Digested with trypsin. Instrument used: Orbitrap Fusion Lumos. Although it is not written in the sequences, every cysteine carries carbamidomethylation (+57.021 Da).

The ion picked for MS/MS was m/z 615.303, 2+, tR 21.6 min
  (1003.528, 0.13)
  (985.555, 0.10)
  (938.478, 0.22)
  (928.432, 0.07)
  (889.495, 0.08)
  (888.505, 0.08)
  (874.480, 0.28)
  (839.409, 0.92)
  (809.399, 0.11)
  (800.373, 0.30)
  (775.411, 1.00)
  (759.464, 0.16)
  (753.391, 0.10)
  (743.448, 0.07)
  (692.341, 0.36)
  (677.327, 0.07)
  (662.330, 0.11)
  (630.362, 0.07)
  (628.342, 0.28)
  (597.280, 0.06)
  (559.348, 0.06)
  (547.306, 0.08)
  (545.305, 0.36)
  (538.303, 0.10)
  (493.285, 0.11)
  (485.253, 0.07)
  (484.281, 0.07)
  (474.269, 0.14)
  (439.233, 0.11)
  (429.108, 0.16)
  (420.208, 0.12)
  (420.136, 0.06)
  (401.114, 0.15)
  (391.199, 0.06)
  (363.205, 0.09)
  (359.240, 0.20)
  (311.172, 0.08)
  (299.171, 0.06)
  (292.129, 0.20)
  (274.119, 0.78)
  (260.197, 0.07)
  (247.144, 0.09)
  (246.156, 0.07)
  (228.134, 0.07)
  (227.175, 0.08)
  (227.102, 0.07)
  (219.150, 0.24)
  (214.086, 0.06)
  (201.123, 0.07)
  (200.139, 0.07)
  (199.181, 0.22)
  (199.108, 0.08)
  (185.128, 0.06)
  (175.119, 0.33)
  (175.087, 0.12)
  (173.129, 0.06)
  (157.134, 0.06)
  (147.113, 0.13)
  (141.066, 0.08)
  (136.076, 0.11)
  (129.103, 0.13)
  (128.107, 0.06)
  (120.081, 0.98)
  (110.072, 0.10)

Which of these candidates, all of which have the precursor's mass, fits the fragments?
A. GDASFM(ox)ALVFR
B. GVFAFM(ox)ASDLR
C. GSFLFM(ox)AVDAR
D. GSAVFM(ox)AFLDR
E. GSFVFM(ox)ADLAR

The answer is E. b and y ions with a match: 1 for A, 1 for B, 4 for C, 2 for D and 11 for E.

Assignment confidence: secure, 99%
Matched peaks:
- 175.119: y1
- 246.156: y2
- 359.240: y3
- 474.269: y4
- 545.305: y5
- 692.341: y6
- 839.409: y7
- 420.208: y7++
- 938.478: y8
- 292.129: b3
- 391.199: b4
- 628.342: y6-CH4SO
- 775.411: y7-CH4SO
- 874.480: y8-CH4SO
- 274.119: b3-H2O
- 363.205: a4
- 157.134: internal-LA-CO
- 185.128: internal-LA
- 219.150: internal-FV-CO
- 247.144: internal-FV
- 120.081: F immonium